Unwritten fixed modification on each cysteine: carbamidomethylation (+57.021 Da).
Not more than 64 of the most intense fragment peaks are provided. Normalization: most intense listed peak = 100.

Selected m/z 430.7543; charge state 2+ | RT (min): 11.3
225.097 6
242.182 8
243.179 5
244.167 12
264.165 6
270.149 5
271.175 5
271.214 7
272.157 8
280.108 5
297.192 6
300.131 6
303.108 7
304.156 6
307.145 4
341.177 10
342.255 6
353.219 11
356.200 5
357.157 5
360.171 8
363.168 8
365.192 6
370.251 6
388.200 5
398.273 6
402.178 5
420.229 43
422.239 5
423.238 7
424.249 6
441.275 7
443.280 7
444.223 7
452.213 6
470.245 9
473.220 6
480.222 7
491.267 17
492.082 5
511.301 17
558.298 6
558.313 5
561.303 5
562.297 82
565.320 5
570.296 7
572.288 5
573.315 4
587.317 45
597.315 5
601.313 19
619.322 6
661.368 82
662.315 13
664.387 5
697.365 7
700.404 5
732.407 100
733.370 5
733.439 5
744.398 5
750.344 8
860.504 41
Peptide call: KAVAACLK - secure
Modified residues: only the fixed ones
Error: -1.1 ppm
Bonds covered: 6 of 7
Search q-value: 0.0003
Observed mass: 859.494 Da
Residues the ladder does not order: L7-K8
Peak labels: 271.214 -> a3 | 353.219 -> b4-17 | 370.251 -> b4 | 402.178 -> int VAAC | 420.229 -> y3 | 422.239 -> p-17^2 | 424.249 -> b5-17 | 441.275 -> b5 | 491.267 -> y4 | 562.297 -> y5 | 573.315 -> a6 | 601.313 -> b6 | 661.368 -> y6 | 697.365 -> b7-17 | 732.407 -> y7 | 860.504 -> p

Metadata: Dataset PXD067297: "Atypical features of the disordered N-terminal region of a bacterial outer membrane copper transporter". The sample was prepared from Caulobacter vibrioides NA1000. Conditions of this sample: strain: NA1000; medium: PYE. Protein digestion was performed with trypsin. Analysis was carried out on timsTOF Pro.